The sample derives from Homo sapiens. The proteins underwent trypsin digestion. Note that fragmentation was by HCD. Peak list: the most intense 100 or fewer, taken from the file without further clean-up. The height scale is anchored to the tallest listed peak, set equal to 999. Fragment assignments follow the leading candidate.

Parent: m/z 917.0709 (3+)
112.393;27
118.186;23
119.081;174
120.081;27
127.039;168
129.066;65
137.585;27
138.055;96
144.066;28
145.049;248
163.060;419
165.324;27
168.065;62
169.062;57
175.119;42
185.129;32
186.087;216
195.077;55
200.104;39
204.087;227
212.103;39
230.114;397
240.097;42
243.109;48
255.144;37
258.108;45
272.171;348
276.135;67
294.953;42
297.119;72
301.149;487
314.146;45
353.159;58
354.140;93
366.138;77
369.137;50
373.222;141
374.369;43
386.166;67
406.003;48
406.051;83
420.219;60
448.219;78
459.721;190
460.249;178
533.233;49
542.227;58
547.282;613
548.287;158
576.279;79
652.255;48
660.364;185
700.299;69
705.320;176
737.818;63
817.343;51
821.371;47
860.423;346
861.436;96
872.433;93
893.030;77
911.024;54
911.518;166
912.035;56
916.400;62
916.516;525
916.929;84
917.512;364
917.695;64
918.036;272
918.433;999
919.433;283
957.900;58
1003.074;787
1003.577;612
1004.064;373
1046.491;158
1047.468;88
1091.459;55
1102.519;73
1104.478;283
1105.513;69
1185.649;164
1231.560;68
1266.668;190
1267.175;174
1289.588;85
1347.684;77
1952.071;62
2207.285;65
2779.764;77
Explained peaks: y1 at 175.12, y2 at 272.17, y3 at 373.22, y4 at 460.25, y5 at 547.28, y6 at 660.36, y9 at 1046.49, y11 at 1231.56, b2 at 230.11, b3 at 301.15, b4 at 448.22, b5 at 576.28, b6 at 705.32, b9 at 1091.46, y2-NH3 at 255.14, y16-NH3 2+ at 821.37, b2-H2O at 212.10, b7-NH3 at 817.34, int(GQG) at 243.11, int(QGQ) at 314.15, imm(F) at 120.08, y5 iso1 at 548.29
Best candidate: TQAFQEQ(deam)EQGQGQGQGEPC(cam)ISSTPR
P(correct): 0.45
Other candidates: TQAFQEQEQ(deam)GQGQGQGEPC(cam)ISSTPR, 0.35
The fragments leave the site open.
Precursor neutral mass: 2748.191 Da